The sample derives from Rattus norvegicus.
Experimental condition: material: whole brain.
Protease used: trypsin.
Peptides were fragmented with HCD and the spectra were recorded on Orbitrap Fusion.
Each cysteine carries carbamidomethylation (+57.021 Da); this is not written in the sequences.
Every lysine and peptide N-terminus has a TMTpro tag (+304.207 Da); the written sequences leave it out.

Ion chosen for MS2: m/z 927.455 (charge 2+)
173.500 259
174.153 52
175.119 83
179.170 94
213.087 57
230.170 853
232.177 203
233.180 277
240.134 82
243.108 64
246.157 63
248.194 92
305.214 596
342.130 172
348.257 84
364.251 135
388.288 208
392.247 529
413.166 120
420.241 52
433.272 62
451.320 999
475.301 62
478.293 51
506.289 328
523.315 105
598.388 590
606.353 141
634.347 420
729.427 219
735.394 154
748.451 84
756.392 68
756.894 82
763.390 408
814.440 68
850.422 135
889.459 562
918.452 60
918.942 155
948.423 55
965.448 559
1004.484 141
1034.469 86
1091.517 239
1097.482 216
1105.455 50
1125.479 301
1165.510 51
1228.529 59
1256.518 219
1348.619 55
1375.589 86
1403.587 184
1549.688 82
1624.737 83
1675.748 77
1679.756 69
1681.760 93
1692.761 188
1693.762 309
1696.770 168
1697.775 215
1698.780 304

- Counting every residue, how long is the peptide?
  10 amino acid residues.

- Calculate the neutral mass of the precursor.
  Neutral mass = 2 × (m/z − 1.00728) = 1852.895 Da.

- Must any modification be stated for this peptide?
  No.

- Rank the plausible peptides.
  SNQESDCMFK (prob. 0.99)

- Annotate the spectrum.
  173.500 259 unknown
174.153 52 unknown
175.119 83 unknown
179.170 94 unknown
213.087 57 unknown
230.170 853 unknown
232.177 203 unknown
233.180 277 unknown
240.134 82 unknown
243.108 64 internal NQ
246.157 63 unknown
248.194 92 unknown
305.214 596 whole tag
342.130 172 unknown
348.257 84 unknown
364.251 135 a1
388.288 208 unknown
392.247 529 b1
413.166 120 unknown
420.241 52 unknown
433.272 62 unknown
451.320 999 y1
475.301 62 unknown
478.293 51 a2
506.289 328 b2
523.315 105 unknown
598.388 590 y2
606.353 141 a3
634.347 420 b3
729.427 219 y3
735.394 154 a4
748.451 84 unknown
756.392 68 unknown
756.894 82 unknown
763.390 408 b4
814.440 68 unknown
850.422 135 b5
889.459 562 y4
918.452 60 parent-18^2
918.942 155 parent-17^2
948.423 55 b6-17
965.448 559 b6
1004.484 141 y5
1034.469 86 unknown
1091.517 239 y6
1097.482 216 a7
1105.455 50 unknown
1125.479 301 b7
1165.510 51 unknown
1228.529 59 a8
1256.518 219 b8
1348.619 55 y8
1375.589 86 a9
1403.587 184 b9
1549.688 82 unknown
1624.737 83 unknown
1675.748 77 unknown
1679.756 69 unknown
1681.760 93 unknown
1692.761 188 unknown
1693.762 309 unknown
1696.770 168 unknown
1697.775 215 unknown
1698.780 304 unknown

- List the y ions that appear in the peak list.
  y1, y2, y3, y4, y5, y6 and y8.

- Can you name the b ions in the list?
  b1, b2, b3, b4, b5, b6, b7, b8 and b9.